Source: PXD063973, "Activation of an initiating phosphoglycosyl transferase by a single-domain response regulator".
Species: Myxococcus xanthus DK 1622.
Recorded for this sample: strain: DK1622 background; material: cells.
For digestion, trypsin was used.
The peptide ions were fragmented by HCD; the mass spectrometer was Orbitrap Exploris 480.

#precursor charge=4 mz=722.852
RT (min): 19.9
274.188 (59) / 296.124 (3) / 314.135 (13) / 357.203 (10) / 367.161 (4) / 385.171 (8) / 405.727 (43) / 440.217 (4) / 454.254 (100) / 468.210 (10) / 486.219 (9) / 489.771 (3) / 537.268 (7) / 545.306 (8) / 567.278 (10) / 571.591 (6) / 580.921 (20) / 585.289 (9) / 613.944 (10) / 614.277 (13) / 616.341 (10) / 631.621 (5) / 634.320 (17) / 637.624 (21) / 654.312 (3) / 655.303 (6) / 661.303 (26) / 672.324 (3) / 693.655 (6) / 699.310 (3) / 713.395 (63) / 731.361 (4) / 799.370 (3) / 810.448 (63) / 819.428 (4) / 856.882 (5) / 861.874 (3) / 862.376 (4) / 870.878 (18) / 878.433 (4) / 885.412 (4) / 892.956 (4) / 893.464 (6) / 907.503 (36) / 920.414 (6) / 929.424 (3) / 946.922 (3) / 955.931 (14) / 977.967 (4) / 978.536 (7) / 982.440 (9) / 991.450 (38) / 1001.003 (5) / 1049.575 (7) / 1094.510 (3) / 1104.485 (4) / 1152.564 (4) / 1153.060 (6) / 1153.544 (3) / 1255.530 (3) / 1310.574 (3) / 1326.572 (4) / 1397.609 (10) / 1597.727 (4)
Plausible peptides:
1. PDTATVSSESEFSGHAHVAAPPPAGVDVR (almost certain, 99%)
Chemical formula: C124H190N36O44
Calculated monoisotopic mass: 2887.3737 Da
Share of listed intensity explained: 88%
Bond coverage: 17 of 28
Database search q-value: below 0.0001
Protein match: Biotin synthase (bioB, Q1DCV9)
Location: 2-30
Taxon: Myxococcus xanthus
Precursor neutral mass: 2887.379 Da
Order not shown by the fragments: P1-T3, S8-E9, S10-E11, S13-H17, G25-D27, V28-R29
What each peak is: [(274.188, "y2"), (296.124, "b3-18"), (314.135, "b3"), (357.203, "y7(2+)"), (367.161, "b4-18"), (385.171, "b4"), (405.727, "y8(2+)"), (440.217, "int. PAGVD"), (454.254, "y9(2+)"), (468.210, "b5-18"), (486.219, "b5"), (489.771, "y10(2+)"), (537.268, "int. PPAGVD"), (545.306, "y5"), (567.278, "b6-18"), (580.921, "b17(3+)"), (585.289, "b6"), (613.944, "b18(3+)"), (614.277, "b18(3+) iso1"), (616.341, "y6"), (637.624, "b19(3+)"), (654.312, "b7-18"), (661.303, "b20(3+)"), (672.324, "b7"), (693.655, "b21(3+)"), (713.395, "y7"), (810.448, "y8"), (819.428, "y17(2+)"), (861.874, "b17-18(2+)"), (862.376, "b17-18(2+) iso1"), (870.878, "b17(2+)"), (892.956, "y18(2+)"), (893.464, "y18(2+) iso1"), (907.503, "y9"), (920.414, "b18(2+)"), (946.922, "b19-18(2+)"), (955.931, "b19(2+)"), (978.536, "y10"), (982.440, "b20-18(2+)"), (991.450, "b20(2+)"), (1001.003, "y20(2+)"), (1049.575, "y11"), (1152.564, "y23(2+)"), (1153.060, "y23(2+) iso1")]